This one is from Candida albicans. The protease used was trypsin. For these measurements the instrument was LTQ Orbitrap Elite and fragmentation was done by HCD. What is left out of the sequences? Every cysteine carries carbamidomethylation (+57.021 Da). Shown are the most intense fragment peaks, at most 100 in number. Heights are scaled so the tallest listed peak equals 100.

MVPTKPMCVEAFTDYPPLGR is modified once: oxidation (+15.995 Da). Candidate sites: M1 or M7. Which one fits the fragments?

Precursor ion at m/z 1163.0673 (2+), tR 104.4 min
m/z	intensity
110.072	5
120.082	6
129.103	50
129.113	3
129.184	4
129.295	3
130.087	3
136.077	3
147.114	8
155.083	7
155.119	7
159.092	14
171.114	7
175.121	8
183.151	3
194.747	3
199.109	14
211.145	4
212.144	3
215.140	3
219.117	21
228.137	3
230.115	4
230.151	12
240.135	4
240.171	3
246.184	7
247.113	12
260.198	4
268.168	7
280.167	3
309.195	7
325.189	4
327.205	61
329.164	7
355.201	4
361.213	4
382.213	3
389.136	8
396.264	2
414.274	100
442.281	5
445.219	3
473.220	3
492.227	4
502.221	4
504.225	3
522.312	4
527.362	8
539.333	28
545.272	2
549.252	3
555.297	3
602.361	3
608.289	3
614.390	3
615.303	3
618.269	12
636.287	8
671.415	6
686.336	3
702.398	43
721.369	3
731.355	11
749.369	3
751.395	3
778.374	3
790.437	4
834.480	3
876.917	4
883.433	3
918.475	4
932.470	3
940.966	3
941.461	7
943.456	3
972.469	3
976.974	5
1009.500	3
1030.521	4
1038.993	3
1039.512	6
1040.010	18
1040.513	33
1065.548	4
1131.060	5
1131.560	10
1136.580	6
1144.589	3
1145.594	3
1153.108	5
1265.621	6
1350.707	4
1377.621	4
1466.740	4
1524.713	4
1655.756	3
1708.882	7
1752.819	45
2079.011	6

M1, not M7, is consistent with b2 at 247.113, y18++ at 1040.010 and y15 at 1752.819. M1 carries the modification: M[+15.9949]VPTKPMCVEAFTDYPPLGR.

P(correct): 99%
Peaks accounted for:
120.082: imm(F)
136.077: imm(Y)
175.121: y1
219.117: a2
247.113: b2
268.168: int(PLG)
280.167: b3-CH4SO
309.195: int(PTK-H2O)
327.205: int(PTK)
389.136: int(PMC)
442.281: y4
445.219: b4
522.312: y5-NH3
539.333: y5
555.297: b5-H2O
702.398: y6
876.917: y15++
918.475: y8
940.966: y16++
941.461: y16++ iso1
1038.993: b18-NH3++
1040.010: y18++
1040.513: y18++ iso1
1065.548: y9
1131.060: parent-CH4SO++
1131.560: parent-CH4SO++ iso1
1136.580: y10
1265.621: y11
1524.713: y13
1655.756: y14
1752.819: y15
2079.011: y18